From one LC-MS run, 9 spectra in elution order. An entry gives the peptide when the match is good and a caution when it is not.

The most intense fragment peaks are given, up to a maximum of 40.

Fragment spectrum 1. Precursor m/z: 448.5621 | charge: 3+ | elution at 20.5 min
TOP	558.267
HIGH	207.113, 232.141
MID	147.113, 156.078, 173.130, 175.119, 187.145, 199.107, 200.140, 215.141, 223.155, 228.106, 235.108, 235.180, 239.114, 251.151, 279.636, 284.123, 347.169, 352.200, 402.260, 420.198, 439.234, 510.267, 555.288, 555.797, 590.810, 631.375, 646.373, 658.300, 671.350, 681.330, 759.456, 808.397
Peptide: YASITHIPNN(deam)GR
Confidence: confident
Not ruled out: none close
Backbone bonds with an ion: 7 of 11
Peak assignments:
  175.119 y1
  232.141 y2
  347.169 y3
  558.267 y5
  279.636 y5²⁺
  671.350 y6
  555.288 y10²⁺
  590.810 y11²⁺
  235.108 b2
  207.113 a2
  187.145 IT-CO internal
  215.141 IT internal
  223.155 HI-CO internal
  239.114 TH internal
  251.151 HI internal
  352.200 ITH internal
  439.234 SITH internal

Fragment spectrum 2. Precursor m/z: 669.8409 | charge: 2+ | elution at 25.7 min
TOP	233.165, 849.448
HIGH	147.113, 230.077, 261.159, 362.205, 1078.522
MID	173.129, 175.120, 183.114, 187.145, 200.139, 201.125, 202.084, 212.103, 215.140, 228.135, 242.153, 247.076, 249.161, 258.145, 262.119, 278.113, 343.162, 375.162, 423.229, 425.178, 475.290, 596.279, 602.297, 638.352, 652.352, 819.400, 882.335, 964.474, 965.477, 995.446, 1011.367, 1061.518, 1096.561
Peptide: LFNDPNYINTK
Confidence: confident
Not ruled out: none close
Backbone bonds with an ion: 7 of 10
Peptide ends: one end was not made by the enzyme
Peak assignments:
  147.113 y1
  362.205 y3
  475.290 y4
  638.352 y5
  849.448 y7
  964.474 y8
  1078.522 y9
  261.159 b2
  233.165 a2
  200.139 IN-CO internal
  202.084 ND-CO internal
  212.103 PN internal
  228.135 IN internal
  230.077 ND internal
  262.119 FN internal
  278.113 NY internal
  602.297 PNYIN internal
  965.477 y8 13C

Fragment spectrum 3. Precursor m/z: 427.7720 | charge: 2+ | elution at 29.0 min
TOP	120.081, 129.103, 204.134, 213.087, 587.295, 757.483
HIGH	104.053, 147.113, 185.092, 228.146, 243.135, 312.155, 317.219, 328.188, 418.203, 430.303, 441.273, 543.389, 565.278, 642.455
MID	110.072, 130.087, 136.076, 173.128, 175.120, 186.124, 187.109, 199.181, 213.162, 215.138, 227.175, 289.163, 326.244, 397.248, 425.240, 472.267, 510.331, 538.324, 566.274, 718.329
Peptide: PDVILLGK
Confidence: confident
Not ruled out: none close
Backbone bonds with an ion: 7 of 7
Peak assignments:
  147.113 y1
  204.134 y2
  317.219 y3
  430.303 y4
  543.389 y5
  642.455 y6
  757.483 y7
  213.087 b2
  312.155 b3
  425.240 b4
  538.324 b5
  129.103 y1-H2O
  130.087 y1-NH3
  186.124 y2-H2O
  187.109 y2-NH3
  185.092 a2
  397.248 a4
  510.331 a5
  199.181 IL-CO internal
  213.162 VI internal
  227.175 IL internal
  326.244 VIL internal
  328.188 DVI internal
  441.273 DVIL internal

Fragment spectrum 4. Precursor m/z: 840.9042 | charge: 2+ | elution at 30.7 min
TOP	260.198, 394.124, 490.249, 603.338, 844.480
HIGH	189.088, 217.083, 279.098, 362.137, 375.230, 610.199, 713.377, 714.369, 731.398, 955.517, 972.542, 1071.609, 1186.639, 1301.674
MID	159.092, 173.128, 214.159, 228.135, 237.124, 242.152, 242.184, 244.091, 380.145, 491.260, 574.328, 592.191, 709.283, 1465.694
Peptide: DTYDDVQIQIN(deam)DLK
Confidence: confident
Not ruled out: none close
Backbone bonds with an ion: 11 of 13
Peak assignments:
  260.198 y2
  375.230 y3
  490.249 y4
  603.338 y5
  731.398 y6
  844.480 y7
  972.542 y8
  1071.609 y9
  1186.639 y10
  1301.674 y11
  217.083 b2
  380.145 b3
  610.199 b5
  713.377 y6-H2O
  714.369 y6-NH3
  955.517 y8-NH3
  362.137 b3-H2O
  592.191 b5-H2O
  189.088 a2
  228.135 VQ internal
  242.152 QI internal
  279.098 YD internal
  394.124 YDD internal

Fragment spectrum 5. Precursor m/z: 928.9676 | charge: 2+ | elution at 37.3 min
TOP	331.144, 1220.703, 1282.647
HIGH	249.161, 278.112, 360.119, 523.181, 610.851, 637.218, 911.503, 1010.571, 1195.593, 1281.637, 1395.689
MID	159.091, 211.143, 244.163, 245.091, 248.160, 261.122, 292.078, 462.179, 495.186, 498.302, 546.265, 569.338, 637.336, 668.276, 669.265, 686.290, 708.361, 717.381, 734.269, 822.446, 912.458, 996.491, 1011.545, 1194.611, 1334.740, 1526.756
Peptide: FN(-nh3)DYNPLVENVAHITK
Confidence: leaning
Not ruled out: none close
Peak assignments:
  248.160 y2
  498.302 y4
  569.338 y5
  911.503 y8
  1010.571 y9
  1220.703 y11
  610.851 y11²⁺
  1334.740 y12
  245.091 b2
  360.119 b3
  523.181 b4
  637.218 b5
  734.269 b6
  495.186 a4

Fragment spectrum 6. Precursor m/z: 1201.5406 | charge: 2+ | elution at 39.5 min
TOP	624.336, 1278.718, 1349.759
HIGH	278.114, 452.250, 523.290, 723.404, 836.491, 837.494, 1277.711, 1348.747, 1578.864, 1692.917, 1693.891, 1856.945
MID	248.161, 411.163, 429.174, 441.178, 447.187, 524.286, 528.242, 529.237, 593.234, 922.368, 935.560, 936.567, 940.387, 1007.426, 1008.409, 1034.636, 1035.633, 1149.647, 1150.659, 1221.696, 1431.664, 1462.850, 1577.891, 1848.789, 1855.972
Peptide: YNYIC(cam)QELNLNFDEEYFK
Confidence: tentative
Not ruled out: none close
Peak assignments:
  1431.664 y11
  1848.789 y14
  278.114 b2
  441.178 b3

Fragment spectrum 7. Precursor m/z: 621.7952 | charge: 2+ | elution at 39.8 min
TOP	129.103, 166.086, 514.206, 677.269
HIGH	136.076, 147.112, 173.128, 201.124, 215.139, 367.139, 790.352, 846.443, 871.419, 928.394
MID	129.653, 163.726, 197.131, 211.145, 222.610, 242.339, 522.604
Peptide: DNHFYISSIF
Confidence: confident
Not ruled out: none close
Backbone bonds with an ion: 5 of 9
Peptide ends: one end was not made by the enzyme
Peak assignments:
  166.086 y1
  367.139 b3
  514.206 b4
  677.269 b5
  790.352 b6
  173.128 IS-CO internal
  201.124 IS internal
  136.076 imm(Y)

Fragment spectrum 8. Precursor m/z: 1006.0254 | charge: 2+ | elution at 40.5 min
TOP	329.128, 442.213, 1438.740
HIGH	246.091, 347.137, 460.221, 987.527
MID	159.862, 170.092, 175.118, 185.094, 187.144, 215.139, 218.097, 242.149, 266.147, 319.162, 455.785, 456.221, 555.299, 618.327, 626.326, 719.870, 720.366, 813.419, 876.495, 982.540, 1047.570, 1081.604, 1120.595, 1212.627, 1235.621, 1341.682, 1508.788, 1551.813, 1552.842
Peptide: NMTIIPEMVGSIVAVHN(deam)GK
Confidence: fairly confident
Not ruled out: none close
Backbone bonds with an ion: 12 of 18
Peak assignments:
  319.162 y3
  456.221 y4
  555.299 y5
  626.326 y6
  982.540 y10
  1081.604 y11
  1212.627 y12
  1341.682 y13
  1438.740 y14
  719.870 y14²⁺
  1551.813 y15
  246.091 b2
  347.137 b3
  460.221 b4
  329.128 b3-H2O
  442.213 b4-H2O
  218.097 a2
  187.144 TI-CO internal
  215.139 TI internal
  720.366 y14²⁺ 13C

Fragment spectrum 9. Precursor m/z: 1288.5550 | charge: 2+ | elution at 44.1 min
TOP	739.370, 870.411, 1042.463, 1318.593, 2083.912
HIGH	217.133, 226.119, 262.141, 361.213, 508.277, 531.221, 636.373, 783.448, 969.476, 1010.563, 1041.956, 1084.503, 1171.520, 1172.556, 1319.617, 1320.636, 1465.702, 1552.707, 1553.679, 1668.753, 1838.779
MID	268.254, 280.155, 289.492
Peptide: FGDSSPFGNDSFFSDVMGSSFVDK
Confidence: confident
Not ruled out: none close
Backbone bonds with an ion: 12 of 23
Peptide ends: one end was not made by the enzyme
Peak assignments:
  262.141 y2
  361.213 y3
  508.277 y4
  739.370 y7
  870.411 y8
  969.476 y9
  1084.503 y10
  1171.520 y11
  1318.593 y12
  1552.707 y14
  1838.779 y17
  1041.956 y19²⁺
  531.221 PFGND internal
  1042.463 y19²⁺ 13C

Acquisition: Biotin labelling (50 µM); streptavidin bead enrichment; SP3 tryptic digestion; nanoLC on HSS-T3 C18 with a 40-min gradient; Orbitrap Exploris 480 positive-mode DDA Top10; label-free quantification in MaxQuant; three technical replicates. Sample conditions: organism: Plasmodium falciparum; strain: NF54; extract: streptavidin pull-down of biotinylated proteins; method: nanoLC-MS/MS Orbitrap Exploris 480 DDA positive mode. Protease used: trypsin. Ions fragmented via HCD.